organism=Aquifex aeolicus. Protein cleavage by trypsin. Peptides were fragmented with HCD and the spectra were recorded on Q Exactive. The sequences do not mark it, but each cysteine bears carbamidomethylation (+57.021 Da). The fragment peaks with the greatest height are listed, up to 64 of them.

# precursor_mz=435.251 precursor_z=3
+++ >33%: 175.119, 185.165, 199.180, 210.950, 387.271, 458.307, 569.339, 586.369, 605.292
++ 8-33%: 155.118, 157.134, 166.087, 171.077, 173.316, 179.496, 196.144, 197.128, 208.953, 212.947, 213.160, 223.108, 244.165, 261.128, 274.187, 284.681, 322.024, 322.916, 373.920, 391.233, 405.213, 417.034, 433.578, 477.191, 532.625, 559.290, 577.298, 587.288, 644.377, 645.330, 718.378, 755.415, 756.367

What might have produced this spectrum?
KFEEAIQAIVR, 0.99

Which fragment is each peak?
175.119: y1
185.165: int. IV-CO
213.160: int. IV
274.187: y2
387.271: y3
405.213: b3
458.307: y4
569.339: y5-NH3
577.298: a5
586.369: y5
587.288: b5-H2O
605.292: b5
718.378: b6

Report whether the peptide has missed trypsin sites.
Missed after K1; count 1.

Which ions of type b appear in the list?
b3, b5 and b6.

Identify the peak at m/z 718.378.
m/z 718.378, ion b6, the first 6 residues (KFEEAI), charge 1+.